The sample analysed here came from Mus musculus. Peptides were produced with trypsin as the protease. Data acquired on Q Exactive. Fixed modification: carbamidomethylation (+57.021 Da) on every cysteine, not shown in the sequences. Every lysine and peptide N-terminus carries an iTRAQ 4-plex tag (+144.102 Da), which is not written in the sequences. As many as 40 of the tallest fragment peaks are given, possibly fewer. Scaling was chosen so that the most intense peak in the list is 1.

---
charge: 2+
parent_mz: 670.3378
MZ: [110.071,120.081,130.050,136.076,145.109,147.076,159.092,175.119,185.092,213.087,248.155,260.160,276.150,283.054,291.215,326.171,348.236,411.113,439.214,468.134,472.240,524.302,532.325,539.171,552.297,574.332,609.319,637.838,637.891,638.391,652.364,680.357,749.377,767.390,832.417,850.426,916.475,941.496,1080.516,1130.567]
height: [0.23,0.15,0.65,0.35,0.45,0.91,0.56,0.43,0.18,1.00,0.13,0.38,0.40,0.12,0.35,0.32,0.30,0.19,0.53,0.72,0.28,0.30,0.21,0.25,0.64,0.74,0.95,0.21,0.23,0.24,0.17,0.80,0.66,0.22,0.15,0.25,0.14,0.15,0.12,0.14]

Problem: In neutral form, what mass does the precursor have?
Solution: It is 1338.661 Da, since (m/z − 1.00728) × 2 gives that value.

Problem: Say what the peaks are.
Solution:
y1-NH3	130.05
immonium Y	136.08
cleaved tag	145.11
y1	147.08
int. PD-CO	185.09
int. PD	213.09
a1	248.16
y2	260.16
b1	276.15
int. PDL	326.17
b2	439.21
y4	472.24
a3	524.30
b3	552.30
b4	609.32
a5	652.36
b5	680.36
b6-H2O	749.38
b6	767.39
b7-H2O	850.43
b9	1080.52

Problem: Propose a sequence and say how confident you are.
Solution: MYLGASTPDLQ (confidence 0.99)

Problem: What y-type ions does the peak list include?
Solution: y1, y2 and y4.